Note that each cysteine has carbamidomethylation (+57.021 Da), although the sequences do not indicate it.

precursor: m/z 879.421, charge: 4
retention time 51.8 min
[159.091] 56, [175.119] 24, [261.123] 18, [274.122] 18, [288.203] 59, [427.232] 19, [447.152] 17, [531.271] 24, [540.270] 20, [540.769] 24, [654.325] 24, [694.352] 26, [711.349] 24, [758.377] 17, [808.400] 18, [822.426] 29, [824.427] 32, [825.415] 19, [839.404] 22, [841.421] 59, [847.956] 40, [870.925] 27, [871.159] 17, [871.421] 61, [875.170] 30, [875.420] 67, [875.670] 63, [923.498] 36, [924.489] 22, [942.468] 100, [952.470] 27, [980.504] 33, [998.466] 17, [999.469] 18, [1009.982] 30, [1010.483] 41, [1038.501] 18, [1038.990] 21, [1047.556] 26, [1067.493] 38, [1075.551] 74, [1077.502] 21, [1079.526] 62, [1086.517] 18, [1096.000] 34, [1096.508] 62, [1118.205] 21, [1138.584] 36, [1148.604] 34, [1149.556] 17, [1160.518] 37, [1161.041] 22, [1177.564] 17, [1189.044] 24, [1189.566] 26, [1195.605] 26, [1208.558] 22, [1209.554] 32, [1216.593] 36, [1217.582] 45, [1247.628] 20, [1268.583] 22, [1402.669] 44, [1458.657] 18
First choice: unassigned

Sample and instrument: Organism: Homo sapiens. Flag immunoprecipitation-mass spectrometry was used to find proteins that interact with CDK4, seeking deubiquitinases that control CDK4 stability. HEK-293T cells were transfected with Flag-tagged CDK4 or an empty Flag vector and the anti-Flag pull-downs were compared. Recorded for this sample: strain: HEK-293T; material: cells; genotype: Flag empty vector; treatment: anti-Flag immunoprecipitation; time: 48 h after transfection; extract: Flag M2-agarose pull-down, SDS-PAGE. For digestion, trypsin was used. Instrument: Orbitrap Fusion Lumos, HCD.